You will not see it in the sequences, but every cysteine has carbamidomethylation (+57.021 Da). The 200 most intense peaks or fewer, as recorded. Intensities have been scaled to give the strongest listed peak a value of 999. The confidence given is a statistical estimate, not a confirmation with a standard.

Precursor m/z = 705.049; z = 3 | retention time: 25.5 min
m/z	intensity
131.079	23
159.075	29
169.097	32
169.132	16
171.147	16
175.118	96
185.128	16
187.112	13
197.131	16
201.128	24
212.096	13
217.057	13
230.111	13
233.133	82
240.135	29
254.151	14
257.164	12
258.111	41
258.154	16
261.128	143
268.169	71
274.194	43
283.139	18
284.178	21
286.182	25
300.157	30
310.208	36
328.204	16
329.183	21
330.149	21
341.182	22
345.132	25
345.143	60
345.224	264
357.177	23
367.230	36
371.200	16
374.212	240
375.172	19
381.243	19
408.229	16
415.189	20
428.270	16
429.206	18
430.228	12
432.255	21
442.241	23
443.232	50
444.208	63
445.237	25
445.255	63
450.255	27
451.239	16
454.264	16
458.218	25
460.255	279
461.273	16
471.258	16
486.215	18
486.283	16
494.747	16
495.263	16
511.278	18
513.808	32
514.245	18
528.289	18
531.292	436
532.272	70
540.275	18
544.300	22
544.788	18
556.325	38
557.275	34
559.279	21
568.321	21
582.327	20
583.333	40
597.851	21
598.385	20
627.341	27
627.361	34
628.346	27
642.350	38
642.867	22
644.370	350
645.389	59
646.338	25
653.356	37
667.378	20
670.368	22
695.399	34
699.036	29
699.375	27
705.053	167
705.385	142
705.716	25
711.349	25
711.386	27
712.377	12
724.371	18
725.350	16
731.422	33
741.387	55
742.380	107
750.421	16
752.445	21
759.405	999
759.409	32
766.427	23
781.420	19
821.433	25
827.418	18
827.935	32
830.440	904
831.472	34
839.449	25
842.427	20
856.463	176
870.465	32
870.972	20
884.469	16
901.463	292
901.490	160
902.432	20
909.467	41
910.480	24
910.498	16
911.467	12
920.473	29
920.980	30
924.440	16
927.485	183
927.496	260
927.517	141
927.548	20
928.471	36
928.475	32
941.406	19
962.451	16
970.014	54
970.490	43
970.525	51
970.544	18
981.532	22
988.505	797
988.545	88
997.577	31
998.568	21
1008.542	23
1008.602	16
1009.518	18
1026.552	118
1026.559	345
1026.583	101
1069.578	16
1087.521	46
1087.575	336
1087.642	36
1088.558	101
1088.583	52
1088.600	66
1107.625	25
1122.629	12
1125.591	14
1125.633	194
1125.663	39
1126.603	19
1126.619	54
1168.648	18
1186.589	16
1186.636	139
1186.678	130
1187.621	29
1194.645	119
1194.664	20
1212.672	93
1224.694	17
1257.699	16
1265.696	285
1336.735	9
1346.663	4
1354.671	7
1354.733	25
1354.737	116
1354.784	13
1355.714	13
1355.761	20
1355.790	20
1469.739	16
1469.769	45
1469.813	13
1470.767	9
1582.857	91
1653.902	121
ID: M(ox)LLASLNPAVVSAADIADAVR - 99%
Chemical formula: C91H157N25O30S | Calculated mass: 2112.1249 Da | Cleavages seen: 17 of 20 | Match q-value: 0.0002 | Precursor neutral mass: 2112.125 Da | Stretches of unproven order: M1-L2, L6-N7, A19-V20
Interpreted peaks:
m/z 159.08: internal AS
m/z 169.10: internal PA
m/z 175.12: y1
m/z 185.13: internal LA
m/z 230.11: internal SAA
m/z 233.13: a2
m/z 257.16: y2-NH3
m/z 258.11: internal AAD
m/z 261.13: b2
m/z 283.14: internal NPA
m/z 300.16: internal ADI
m/z 328.20: y3-NH3
m/z 329.18: internal VSAA
m/z 345.14: internal SAAD
m/z 345.22: y3
m/z 357.18: internal ADAV
m/z 371.20: y7-H2O(2+)
m/z 374.21: b3
m/z 442.24: y4-H2O
m/z 443.23: y4-NH3
m/z 445.26: b4
m/z 451.24: y9(2+)
m/z 454.26: internal PAVVS
m/z 460.26: y4
m/z 531.29: y5
m/z 532.27: b5
m/z 544.30: y11(2+)
m/z 627.34: y6-NH3
m/z 627.36: b6-H2O
m/z 644.37: y6
m/z 699.04: p-H2O(3+)
m/z 699.38: p-H2O(3+) M+1
m/z 705.05: p(3+)
m/z 705.39: p(3+) M+1
m/z 705.72: p(3+) M+2
m/z 741.39: b7-H2O
m/z 742.38: b7-NH3
m/z 759.41: b7
m/z 830.44: y8
m/z 839.45: b8-NH3
m/z 856.46: b8
m/z 870.47: y18(2+)
m/z 870.97: y18(2+) M+1
m/z 901.46: y9
m/z 927.50: b9
m/z 970.49: y10-H2O
m/z 988.51: y10
m/z 998.57: a10
m/z 1008.54: b10-H2O
m/z 1026.56: b10
m/z 1069.58: y11-H2O
m/z 1087.58: y11
m/z 1088.58: y11 M+1
m/z 1107.63: b11-H2O
m/z 1125.63: b11
m/z 1168.65: y12-H2O
m/z 1186.64: y12
m/z 1194.65: b12-H2O
m/z 1212.67: b12
m/z 1257.70: y13
m/z 1265.70: b13-H2O
m/z 1336.74: b14-H2O
m/z 1354.73: y14
m/z 1354.74: b14
m/z 1469.77: b15
m/z 1470.77: b15 M+1
m/z 1582.86: b16
m/z 1653.90: b17

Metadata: The study checks expression of a recombinant fusion protein (MPB70 C-terminal region with the SARS-CoV-2 spike receptor-binding domain) in Mycobacterium bovis BCG. Culture filtrate and cell lysate of parental BCG and recombinant BCG 70C-RBD were separated by SDS-PAGE, and bands near 40 and 60 kDa were analysed by LC-MS/MS. The enzyme used for digestion was trypsin. Acquisition instrument: TripleTOF 5600.